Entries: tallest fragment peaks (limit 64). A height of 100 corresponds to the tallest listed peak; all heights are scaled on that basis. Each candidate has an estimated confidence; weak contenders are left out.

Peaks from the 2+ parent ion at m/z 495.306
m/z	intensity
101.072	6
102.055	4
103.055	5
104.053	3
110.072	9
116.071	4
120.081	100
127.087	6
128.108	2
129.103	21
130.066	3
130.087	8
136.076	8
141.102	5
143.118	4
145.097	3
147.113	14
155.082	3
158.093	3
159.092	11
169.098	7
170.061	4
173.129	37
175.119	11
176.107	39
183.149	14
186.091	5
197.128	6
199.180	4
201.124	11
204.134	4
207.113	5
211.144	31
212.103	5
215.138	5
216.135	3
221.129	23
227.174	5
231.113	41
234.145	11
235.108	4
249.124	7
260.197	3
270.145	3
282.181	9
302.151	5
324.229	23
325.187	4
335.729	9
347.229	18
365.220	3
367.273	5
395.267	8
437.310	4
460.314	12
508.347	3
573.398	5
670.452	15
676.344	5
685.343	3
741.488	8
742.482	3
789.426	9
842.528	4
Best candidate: FTAPLILSK - almost certain, 99%
Modified residues: none; Formula: C48H80N10O12; Calculated monoisotopic mass: 988.5957 Da; Precursor neutral mass: 988.597 Da; Residues the ladder does not order: none
Ions assigned:
- Imm-F, 120.081
- y1-H2O, 129.103
- y1-NH3, 130.087
- int(AP-CO), 141.102
- y1, 147.113
- int(AP), 169.098
- int(LS-CO), 173.129
- int(PL-CO), 183.149
- int(LI-CO), 199.180
- int(LS), 201.124
- int(PL), 211.144
- y2-H2O, 216.135
- a2, 221.129
- int(LI), 227.174
- b2-H2O, 231.113
- y2, 234.145
- b2, 249.124
- int(TAP), 270.145
- int(APL), 282.181
- b3-H2O, 302.151
- int(PLI), 324.229
- y6^2, 335.729
- y3, 347.229
- int(APLI), 395.267
- int(PLIL), 437.310
- y4, 460.314
- y5, 573.398
- y6, 670.452
- y7, 741.488
- y8, 842.528

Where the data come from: organism=Neurospora crassa. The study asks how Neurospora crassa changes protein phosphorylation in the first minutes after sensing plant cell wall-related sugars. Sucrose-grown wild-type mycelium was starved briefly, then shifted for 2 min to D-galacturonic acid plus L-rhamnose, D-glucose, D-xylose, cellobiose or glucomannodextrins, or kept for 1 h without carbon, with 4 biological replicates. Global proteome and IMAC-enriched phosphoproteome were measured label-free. Recorded for this sample: strain: FGSC 2489; genotype: wild type; medium: Vogel's salts, pre-grown on 2% sucrose; treatment: D-galacturonic acid + L-rhamnose; dose: 1 mM each; time: 2 minute. Enzyme used for proteolysis: trypsin. The peptides were measured on Q Exactive.